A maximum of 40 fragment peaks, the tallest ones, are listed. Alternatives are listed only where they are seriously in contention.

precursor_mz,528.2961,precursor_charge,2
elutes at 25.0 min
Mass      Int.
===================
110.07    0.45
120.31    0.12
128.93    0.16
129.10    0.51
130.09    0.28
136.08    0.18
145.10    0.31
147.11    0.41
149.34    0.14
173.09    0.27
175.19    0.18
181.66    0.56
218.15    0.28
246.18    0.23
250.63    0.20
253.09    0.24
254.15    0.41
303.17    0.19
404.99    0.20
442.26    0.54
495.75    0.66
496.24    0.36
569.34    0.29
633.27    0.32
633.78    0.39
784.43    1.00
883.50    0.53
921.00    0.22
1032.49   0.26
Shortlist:
  ATVSQHSVVK: 0.99
Formula: C45H78N14O15
Share of listed intensity explained: 53%
Cleavages seen: 5 of 9
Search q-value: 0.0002
Source protein: Putative alcohol dehydrogenase D (adhD, P9WQB9)
Protein positions: 143-152
Residues the ladder does not order: A1-T2, S4-Q5, H6-V8
Fragment matches:
  784.43 y7
  442.26 y8 2+
  883.50 y8
  129.10 y1-H2O
  110.07 immonium H
  254.15 b3-H2O
  147.11 y1
  145.10 a2
  569.34 y5
  130.09 y1-NH3
  173.09 b2
  246.18 y2

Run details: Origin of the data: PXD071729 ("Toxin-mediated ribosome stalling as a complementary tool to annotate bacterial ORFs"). The sample comes from Mycobacterium tuberculosis H37Rv. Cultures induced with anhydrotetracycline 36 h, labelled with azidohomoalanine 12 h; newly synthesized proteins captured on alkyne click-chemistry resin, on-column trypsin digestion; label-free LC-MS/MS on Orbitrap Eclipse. The proteins had been digested by trypsin. The instrument was Orbitrap Eclipse.